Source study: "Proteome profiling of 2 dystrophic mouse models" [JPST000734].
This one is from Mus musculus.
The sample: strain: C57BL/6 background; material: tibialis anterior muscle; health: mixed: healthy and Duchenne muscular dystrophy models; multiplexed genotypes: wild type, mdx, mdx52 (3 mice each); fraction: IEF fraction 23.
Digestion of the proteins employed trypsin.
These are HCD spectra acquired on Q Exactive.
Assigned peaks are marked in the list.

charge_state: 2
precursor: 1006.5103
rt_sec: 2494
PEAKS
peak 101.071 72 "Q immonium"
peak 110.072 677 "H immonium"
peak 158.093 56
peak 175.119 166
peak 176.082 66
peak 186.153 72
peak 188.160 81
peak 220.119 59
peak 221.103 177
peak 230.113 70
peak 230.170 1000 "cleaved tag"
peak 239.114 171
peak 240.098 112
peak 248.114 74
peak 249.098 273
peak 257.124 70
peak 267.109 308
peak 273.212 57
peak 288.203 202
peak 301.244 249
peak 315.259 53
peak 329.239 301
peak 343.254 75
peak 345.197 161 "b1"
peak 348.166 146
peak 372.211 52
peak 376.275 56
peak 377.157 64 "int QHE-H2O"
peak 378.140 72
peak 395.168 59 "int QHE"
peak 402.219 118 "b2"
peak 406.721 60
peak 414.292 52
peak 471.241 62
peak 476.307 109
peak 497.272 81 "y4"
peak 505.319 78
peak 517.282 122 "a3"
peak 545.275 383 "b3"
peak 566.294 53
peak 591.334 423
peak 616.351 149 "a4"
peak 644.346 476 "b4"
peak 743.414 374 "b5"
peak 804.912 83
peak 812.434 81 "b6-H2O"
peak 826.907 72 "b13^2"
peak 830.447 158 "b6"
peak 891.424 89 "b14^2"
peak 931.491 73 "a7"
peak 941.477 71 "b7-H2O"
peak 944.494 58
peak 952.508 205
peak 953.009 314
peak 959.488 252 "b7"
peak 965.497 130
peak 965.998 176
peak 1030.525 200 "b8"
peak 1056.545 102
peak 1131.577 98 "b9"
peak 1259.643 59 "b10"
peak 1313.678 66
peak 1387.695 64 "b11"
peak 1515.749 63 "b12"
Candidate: [TMT6plex]-DGE[Methyl]VVSEATQQQHEVL
Assignment confidence: 0.90
Calculated monoisotopic mass: 2011.0061 Da; Precursor mass error: -0.0 ppm; Share of listed intensity explained: 50%; Bonds covered: 14 of 15; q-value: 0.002; Protein match: Desmin (Des, P31001); Taxon: Mus musculus